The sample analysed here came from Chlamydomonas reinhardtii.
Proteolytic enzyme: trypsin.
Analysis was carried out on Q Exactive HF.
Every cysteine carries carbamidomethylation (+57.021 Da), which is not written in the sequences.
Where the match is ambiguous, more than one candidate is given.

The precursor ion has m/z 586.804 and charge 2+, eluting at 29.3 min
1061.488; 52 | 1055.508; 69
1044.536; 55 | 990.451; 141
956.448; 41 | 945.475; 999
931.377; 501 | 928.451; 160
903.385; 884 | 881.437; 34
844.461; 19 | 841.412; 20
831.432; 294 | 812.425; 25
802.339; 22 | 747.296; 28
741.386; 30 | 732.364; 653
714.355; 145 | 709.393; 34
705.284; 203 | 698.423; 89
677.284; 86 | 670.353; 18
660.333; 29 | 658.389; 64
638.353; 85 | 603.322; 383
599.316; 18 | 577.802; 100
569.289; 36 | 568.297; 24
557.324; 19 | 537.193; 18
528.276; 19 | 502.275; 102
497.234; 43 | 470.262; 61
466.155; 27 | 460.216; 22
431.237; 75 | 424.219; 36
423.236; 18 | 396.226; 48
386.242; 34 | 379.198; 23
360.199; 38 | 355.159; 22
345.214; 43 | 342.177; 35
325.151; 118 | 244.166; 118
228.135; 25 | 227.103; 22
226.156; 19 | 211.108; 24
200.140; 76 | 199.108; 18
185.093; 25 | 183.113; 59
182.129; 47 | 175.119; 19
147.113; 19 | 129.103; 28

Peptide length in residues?
Its length is 12 residues.

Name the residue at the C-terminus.
The residue is arginine (R).

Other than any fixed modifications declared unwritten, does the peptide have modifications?
No, nothing to report.

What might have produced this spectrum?
QVNVETAAGAGR
Estimated confidence: firm, 99%

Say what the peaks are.
175.119 [y1], 360.199 [y4], 431.237 [y5], 502.275 [y6], 603.322 [y7], 732.364 [y8], 831.432 [y9], 945.475 [y10], 1044.536 [y11], 228.135 [b2], 342.177 [b3], 714.355 [y8-H2O], 928.451 [y10-NH3], 211.108 [b2-NH3], 325.151 [b3-NH3], 423.236 [b4-H2O], 424.219 [b4-NH3], 200.140 [a2], 577.802 [precursor-H2O++]